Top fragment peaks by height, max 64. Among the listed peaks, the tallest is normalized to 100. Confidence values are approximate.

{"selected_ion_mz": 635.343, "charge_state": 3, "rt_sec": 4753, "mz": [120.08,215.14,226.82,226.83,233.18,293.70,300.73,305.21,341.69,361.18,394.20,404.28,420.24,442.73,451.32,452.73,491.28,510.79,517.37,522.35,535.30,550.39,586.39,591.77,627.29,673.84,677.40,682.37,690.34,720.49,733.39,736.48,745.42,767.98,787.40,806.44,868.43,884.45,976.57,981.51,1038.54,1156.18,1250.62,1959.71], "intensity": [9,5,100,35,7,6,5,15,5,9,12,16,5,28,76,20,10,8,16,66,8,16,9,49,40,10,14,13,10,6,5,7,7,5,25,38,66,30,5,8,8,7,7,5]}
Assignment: [+304.2071]-VLC[+57.0215]ELTPPLTDEGR [99%]
Chemical formula: C76[13C]7H139N19[15N]2O27S
Calculated monoisotopic mass: 1903.0046 Da
Backbone bonds with an ion: 8 of 13
From protein: Arginine N-succinyltransferase (astA, Q6MRF7)
Residues: 161-174
Species: Bdellovibrio bacteriovorus
Neutral mass: 1903.007 Da
Order not fixed by the main ion series: L5-T6, L9-D11, E12-R14
Ion assignments: [(806.44, "b4"), (884.45, "y8"), (442.73, "y8^2"), (787.40, "y7"), (404.28, "b1"), (517.37, "b2"), (305.21, "whole tag"), (677.40, "b3"), (394.20, "y7^2"), (690.34, "y6"), (361.18, "y3")]

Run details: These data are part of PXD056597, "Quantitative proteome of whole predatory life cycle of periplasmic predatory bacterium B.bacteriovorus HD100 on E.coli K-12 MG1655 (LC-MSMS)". Source organism: Bdellovibrio bacteriovorus HD100. Experimental condition: strain: HD100 and K-12 MG1655; material: cell pellet; genotype: wild type; medium: Ca/HEPES buffer. Peptides were generated by digestion with trypsin. Acquisition instrument: Orbitrap Fusion Lumos.